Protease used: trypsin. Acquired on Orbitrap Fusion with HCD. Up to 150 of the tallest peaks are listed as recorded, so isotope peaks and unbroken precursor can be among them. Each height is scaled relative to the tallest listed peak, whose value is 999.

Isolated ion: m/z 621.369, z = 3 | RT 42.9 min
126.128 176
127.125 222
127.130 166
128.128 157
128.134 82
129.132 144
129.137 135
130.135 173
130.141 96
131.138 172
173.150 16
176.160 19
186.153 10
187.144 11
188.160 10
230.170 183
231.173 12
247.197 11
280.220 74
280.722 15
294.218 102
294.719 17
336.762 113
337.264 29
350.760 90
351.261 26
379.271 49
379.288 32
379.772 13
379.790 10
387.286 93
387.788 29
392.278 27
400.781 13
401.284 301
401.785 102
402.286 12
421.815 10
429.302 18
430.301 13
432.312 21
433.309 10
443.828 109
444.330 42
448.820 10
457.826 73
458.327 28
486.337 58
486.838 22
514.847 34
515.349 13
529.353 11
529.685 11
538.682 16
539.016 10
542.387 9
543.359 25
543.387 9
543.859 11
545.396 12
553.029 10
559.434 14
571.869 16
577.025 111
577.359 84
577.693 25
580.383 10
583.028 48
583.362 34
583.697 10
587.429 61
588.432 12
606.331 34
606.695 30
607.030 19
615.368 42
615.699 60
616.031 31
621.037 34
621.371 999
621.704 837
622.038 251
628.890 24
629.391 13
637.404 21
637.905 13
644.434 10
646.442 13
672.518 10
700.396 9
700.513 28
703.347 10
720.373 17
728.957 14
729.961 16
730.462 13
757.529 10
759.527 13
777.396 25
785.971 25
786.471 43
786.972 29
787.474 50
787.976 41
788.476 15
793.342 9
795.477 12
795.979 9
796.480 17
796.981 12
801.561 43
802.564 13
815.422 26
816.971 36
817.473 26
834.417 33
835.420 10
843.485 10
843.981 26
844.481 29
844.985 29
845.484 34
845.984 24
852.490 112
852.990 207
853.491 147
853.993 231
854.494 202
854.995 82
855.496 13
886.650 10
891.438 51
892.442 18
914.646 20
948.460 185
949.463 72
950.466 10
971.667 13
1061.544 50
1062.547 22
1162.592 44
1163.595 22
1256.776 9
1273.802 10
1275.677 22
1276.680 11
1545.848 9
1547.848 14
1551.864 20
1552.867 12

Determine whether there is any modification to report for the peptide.
Yes: a TMT 6/10/11-plex tag on the N-terminus, a TMT 6/10/11-plex tag on K1 and a TMT 6/10/11-plex tag on K10.

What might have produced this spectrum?
[+229.1629]-K[+229.1629]ITIGGGGNK[+229.1629]DD
Match probability: 99%

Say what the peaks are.
126.128 (reporter ion), 127.125 (reporter ion), 127.130 (reporter ion), 128.128 (reporter ion), 128.134 (reporter ion), 129.132 (reporter ion), 129.137 (reporter ion), 130.135 (reporter ion), 130.141 (reporter ion), 131.138 (reporter ion), 230.170 (whole tag), 231.173 (whole tag M+1), 294.218 (b1++), 294.719 (b1++ M+1), 350.760 (b2++), 351.261 (b2++ M+1), 392.278 (b3-H2O++), 401.284 (b3++), 401.785 (b3++ M+1), 402.286 (b3++ M+2), 448.820 (b4-H2O++), 457.826 (b4++), 458.327 (b4++ M+1), 486.337 (b5++), 486.838 (b5++ M+1), 514.847 (b6++), 515.349 (b6++ M+1), 543.359 (b7++), 543.859 (b7++ M+1), 559.434 (a1), 571.869 (b8++), 587.429 (b1), 588.432 (b1 M+1), 606.331 (y3), 615.368 (prec-H2O+++), 615.699 (prec-NH3+++), 616.031 (prec-NH3+++ M+1), 621.371 (prec+++), 621.704 (prec+++ M+1), 622.038 (prec+++ M+2), 628.890 (b9++), 629.391 (b9++ M+1), 672.518 (a2), 700.513 (b2), 703.347 (y4-NH3), 720.373 (y4), 777.396 (y5), 801.561 (b3), 802.564 (b3 M+1), 834.417 (y6), 835.420 (y6 M+1), 886.650 (a4), 891.438 (y7), 892.442 (y7 M+1), 914.646 (b4), 948.460 (y8), 949.463 (y8 M+1), 950.466 (y8 M+2), 971.667 (b5), 1061.544 (y9), 1062.547 (y9 M+1), 1162.592 (y10), 1163.595 (y10 M+1), 1256.776 (b9), 1275.677 (y11), 1276.680 (y11 M+1)

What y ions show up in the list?
y3, y4, y5, y6, y7, y8, y9, y10 and y11.

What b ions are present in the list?
b1, b2, b3, b4, b5, b6, b7, b8 and b9.